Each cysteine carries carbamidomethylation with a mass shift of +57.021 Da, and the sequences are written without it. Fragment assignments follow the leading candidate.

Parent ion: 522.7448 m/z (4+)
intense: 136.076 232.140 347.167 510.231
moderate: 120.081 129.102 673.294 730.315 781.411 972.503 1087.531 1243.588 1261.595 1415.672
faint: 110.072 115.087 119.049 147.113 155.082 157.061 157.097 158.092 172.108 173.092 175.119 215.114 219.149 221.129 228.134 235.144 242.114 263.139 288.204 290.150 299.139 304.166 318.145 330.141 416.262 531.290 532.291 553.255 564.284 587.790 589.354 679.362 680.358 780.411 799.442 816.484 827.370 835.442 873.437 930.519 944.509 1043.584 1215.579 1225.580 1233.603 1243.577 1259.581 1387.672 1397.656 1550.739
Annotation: 175.119: y1; 232.140: y2; 347.167: y3; 510.231: y4; 673.294: y5; 730.315: y6; 827.370: y7; 157.097: b2; 304.166: b3; 835.442: b7; 972.503: b8; 1087.531: b9; 587.790: b10++; 1261.595: b11; 1415.672: b13; 158.092: y1-NH3; 215.114: y2-NH3; 330.141: y3-NH3; 532.291: b5-H2O; 1243.588: b11-H2O; 1397.656: b13-H2O; 129.102: a2; 944.509: a8; 1233.603: a11; 1387.672: a13; 155.082: internal PG; 242.114: internal SPG; 318.145: internal PGY; 110.072: H immonium; 120.081: F immonium; 136.076: Y immonium
Peptide call: VGFVFREHN(+0.98)SSPGYYDGR, 98%
Elemental formula: C94H130N26O29
Monoisotopic mass: 2086.9497 Da
Precursor mass error: +0.2 ppm
Intensity explained: 80%
Bonds covered: 13 of 17
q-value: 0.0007

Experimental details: This sample is of Brachypodium distachyon origin. Sample conditions: material: leaf; health: healthy; extract: co-immunoprecipitation eluate, in-gel trypsin digest. Proteins were cut into peptides with trypsin. These spectra were measured on Q Exactive HF. Multiply charged fragments may be listed at their singly charged m/z, since the data were charge-deconvoluted.